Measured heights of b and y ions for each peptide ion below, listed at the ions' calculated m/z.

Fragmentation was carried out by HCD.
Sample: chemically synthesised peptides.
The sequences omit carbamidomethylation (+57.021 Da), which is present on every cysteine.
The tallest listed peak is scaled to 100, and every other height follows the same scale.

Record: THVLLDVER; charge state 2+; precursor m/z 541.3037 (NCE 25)
175.119 7 y1
239.114 83 b2
304.162 1 y2
338.182 52 b3
403.230 8 y3
451.266 13 b4
490.780 20 y8²⁺
518.257 14 y4
564.350 6 b5
631.341 25 y5
679.377 6 b6
744.425 66 y6
778.446 2 b7
843.493 100 y7
907.488 4 b8

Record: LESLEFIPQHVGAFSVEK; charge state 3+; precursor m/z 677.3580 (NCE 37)
147.113 20 y1
243.134 100 b2
276.155 14 y2
330.166 92 b3
375.224 7 y3
443.250 2 b4
462.256 27 y4
487.259 19 y9²⁺
551.288 3 y10²⁺
572.293 3 b5
599.814 43 y11²⁺
609.324 8 y5
656.356 6 y12²⁺
680.361 9 y6
719.361 3 b6
737.383 57 y7
836.451 26 y8
973.510 35 y9
1101.569 3 y10
1198.621 57 y11
1311.706 3 y12

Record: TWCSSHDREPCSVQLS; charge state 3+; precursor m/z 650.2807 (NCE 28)
106.050 12 y1
110.071 9 imm H
219.134 26 y2
288.134 16 b2
448.165 4 b3
538.264 2 y9²⁺
580.233 3 b9²⁺
628.759 2 b10²⁺
693.324 1 y6
708.775 18 b11²⁺
752.291 47 b12²⁺
801.825 58 b13²⁺
865.854 100 b14²⁺
922.396 7 b15²⁺
1159.458 9 b9
1602.642 2 b13

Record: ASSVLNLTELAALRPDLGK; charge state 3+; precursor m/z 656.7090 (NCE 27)
147.113 2 y1
159.076 10 b2
159.113 7 y3²⁺
204.134 2 y2
246.108 3 b3
317.218 6 y3
345.177 11 b4
458.261 3 b5
470.782 1 y9²⁺
527.324 4 y10²⁺
529.298 5 y5
572.304 1 b6
591.846 6 y11²⁺
642.370 41 y12²⁺
685.388 6 b7
685.399 6 y6
698.912 26 y13²⁺
755.933 80 y14²⁺
798.483 3 y7
812.475 100 y15²⁺
862.009 17 y16²⁺
869.520 6 y8
905.525 31 y17²⁺
940.557 8 y9
949.041 6 y18²⁺
1053.641 3 y10
1182.684 2 y11
1283.721 3 b13
1283.732 3 y12

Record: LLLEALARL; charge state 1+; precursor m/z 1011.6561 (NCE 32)
227.175 8 b2
288.203 3 y2
340.259 3 b3
359.240 3 y3
469.302 5 b4
472.324 2 y4
540.339 18 b5
543.361 25 y5
653.423 7 b6
672.404 2 y6
724.460 4 b7
785.488 2 y7
880.561 16 b8
898.572 100 y8

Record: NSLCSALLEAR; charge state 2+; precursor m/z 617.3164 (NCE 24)
175.119 4 y1
202.082 32 b2
246.156 16 y2
315.166 44 b3
375.199 24 y3
460.237 11 y8²⁺
475.197 13 b4
488.283 28 y4
516.779 29 y9²⁺
560.295 6 y10²⁺
562.229 2 b5
601.367 27 y5
633.266 4 b6
672.404 22 y6
746.350 4 b7
759.436 62 y7
859.434 3 b8
919.467 100 y8
988.477 2 b9
1032.551 27 y9
1059.514 1 b10
1119.583 1 y10

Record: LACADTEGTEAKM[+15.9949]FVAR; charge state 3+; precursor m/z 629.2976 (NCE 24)
175.119 2 y1
185.128 30 b2
246.156 1 y2
345.159 18 b3
384.215 1 y6²⁺
416.196 3 b4
419.734 2 y7²⁺
484.255 1 y8²⁺
492.293 1 y4
531.223 2 b5
534.779 1 y9²⁺
563.290 7 y10²⁺
627.811 5 y11²⁺
639.328 2 y5
678.335 12 y12²⁺
735.848 36 y13²⁺
767.423 1 y6
771.367 59 y14²⁺
820.868 1 b15²⁺
838.460 2 y7
851.382 100 y15²⁺
886.901 36 y16²⁺
967.503 1 y8
1125.572 1 y10
1254.615 1 y11